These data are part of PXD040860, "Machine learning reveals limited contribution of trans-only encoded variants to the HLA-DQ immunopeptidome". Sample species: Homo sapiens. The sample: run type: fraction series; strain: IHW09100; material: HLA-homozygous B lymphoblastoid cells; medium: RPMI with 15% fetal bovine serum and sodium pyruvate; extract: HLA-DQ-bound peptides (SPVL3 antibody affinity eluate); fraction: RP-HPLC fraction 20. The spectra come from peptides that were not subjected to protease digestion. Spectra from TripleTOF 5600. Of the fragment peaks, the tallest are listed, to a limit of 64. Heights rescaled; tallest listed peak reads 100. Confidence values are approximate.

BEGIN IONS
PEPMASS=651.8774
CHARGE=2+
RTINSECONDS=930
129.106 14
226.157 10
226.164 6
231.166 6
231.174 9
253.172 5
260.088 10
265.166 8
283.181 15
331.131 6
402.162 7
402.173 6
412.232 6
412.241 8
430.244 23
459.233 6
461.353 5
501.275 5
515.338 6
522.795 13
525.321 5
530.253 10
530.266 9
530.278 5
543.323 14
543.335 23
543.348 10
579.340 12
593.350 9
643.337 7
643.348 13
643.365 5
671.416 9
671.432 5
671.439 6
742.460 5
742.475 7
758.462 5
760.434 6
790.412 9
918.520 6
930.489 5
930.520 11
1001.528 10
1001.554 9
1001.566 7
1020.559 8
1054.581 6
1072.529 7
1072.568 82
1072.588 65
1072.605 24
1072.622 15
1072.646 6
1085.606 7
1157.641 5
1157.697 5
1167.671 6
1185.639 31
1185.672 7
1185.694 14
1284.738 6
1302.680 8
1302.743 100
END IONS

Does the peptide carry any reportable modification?
No reportable modification.

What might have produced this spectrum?
* GPKFLKSGDAAIV - 99%

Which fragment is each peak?
  1302.743 prec
  1072.588 b11
  430.244 b4
  283.181 b3
  543.323 b5
  260.088 internal SGD
  593.350 b12 2+
  671.416 b6
  231.174 y2
  1001.554 b10
  265.166 b3-H2O
  1020.559 y10
  1185.672 b12
  1167.671 b12-H2O
  515.338 a5
  412.232 b4-H2O
  331.131 internal SGDA
  1054.581 b11-H2O
  760.434 y8
  525.321 b5-H2O
  643.365 prec-NH3 2+
  501.275 b10 2+
  758.462 b7
  930.489 b9